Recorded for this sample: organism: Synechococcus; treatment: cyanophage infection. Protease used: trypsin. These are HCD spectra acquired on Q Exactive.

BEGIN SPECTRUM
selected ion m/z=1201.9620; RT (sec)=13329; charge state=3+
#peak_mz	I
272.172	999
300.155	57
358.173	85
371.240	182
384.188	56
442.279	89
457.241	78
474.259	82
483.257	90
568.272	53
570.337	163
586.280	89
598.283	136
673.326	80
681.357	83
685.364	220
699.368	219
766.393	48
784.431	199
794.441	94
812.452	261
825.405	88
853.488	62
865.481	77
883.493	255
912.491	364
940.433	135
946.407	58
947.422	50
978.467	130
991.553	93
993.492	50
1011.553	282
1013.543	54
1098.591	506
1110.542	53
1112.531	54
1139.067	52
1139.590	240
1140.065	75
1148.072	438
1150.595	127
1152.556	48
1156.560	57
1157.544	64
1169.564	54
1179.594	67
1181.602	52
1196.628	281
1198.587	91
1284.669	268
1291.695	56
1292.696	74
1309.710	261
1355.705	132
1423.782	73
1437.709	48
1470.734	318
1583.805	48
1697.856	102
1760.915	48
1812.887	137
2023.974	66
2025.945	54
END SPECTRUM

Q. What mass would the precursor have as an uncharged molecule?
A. Using (m/z − 1.00728) × 3, the mass is 3602.864 Da.

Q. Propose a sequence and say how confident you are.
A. SAQAVELLAQQGIPATNVDGGIDAWSVQVDQAVPR
Estimated confidence: fairly high
Competing matches: nothing close

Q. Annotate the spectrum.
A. y(2) at 272.17 | internal AVE at 300.16 | b(4) at 358.17 | y(3) at 371.24 | internal PATN at 384.19 | y(4) at 442.28 | b(5) at 457.24 | internal PATNV at 483.26 | b(6)-18 at 568.27 | y(5) at 570.34 | b(6) at 586.28 | internal PATNVD at 598.28 | b(7)-18 at 681.36 | y(6) at 685.36 | b(7) at 699.37 | y(7) at 784.43 | b(8)-18 at 794.44 | b(8) at 812.45 | b(9)-18 at 865.48 | b(9) at 883.49 | y(8) at 912.49 | b(10) at 1011.55 | y(10) at 1098.59 | y(22)-18^2 at 1139.07 | y(22)^2 at 1148.07 | b(12)-17 at 1179.59 | b(12) at 1196.63 | y(11) at 1284.67 | b(13)-18 at 1291.70 | b(13)-17 at 1292.70 | b(13) at 1309.71 | y(12) at 1355.71 | y(13) at 1470.73 | y(14) at 1583.81 | y(16) at 1697.86 | y(17) at 1812.89